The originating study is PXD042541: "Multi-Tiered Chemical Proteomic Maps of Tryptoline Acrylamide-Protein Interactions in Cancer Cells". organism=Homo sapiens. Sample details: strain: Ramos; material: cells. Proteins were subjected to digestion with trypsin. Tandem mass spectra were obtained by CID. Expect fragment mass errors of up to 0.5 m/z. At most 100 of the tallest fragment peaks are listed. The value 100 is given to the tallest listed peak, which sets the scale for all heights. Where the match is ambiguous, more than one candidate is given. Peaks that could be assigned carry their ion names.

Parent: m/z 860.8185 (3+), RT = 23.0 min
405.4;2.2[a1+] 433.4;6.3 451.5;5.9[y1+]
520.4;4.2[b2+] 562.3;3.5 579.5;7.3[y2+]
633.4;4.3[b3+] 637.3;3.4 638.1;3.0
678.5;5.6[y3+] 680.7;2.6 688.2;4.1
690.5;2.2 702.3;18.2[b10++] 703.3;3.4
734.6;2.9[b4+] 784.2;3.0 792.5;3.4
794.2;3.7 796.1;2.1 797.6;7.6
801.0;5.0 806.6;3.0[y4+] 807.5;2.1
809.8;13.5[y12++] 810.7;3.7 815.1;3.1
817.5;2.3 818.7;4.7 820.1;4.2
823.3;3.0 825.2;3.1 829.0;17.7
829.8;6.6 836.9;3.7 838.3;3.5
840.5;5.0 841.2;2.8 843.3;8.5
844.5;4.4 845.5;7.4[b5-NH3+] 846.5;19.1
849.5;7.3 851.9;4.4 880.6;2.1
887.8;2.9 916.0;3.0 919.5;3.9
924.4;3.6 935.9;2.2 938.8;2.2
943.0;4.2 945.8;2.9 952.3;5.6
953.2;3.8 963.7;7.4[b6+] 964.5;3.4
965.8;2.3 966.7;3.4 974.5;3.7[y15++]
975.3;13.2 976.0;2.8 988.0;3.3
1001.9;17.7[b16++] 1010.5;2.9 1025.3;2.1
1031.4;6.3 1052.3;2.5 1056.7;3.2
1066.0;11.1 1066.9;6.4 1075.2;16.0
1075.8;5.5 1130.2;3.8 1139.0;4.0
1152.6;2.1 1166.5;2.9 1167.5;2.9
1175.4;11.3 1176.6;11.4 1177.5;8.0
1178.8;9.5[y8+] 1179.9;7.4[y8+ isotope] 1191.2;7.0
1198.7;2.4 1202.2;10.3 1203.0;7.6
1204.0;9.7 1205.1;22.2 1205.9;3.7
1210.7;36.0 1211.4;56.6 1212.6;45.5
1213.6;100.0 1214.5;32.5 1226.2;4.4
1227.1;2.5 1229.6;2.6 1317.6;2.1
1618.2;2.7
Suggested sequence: [TMTpro]-QSLTQTPGREPSTSQVQK[TMTpro]
Estimated confidence: 99%
Alternatives: none
PTMs: a TMTpro tag on the N-terminus and a TMTpro tag on K18 | Chemical formula: C97[13C]14H188N28[15N]4O37 | Calculated mass: 2579.4164 Da | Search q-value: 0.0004 | Source protein: Rho GTPase-activating protein 19 (ARHGAP19, Q14CB8) | Species: Homo sapiens | Neutral mass: 2579.434 Da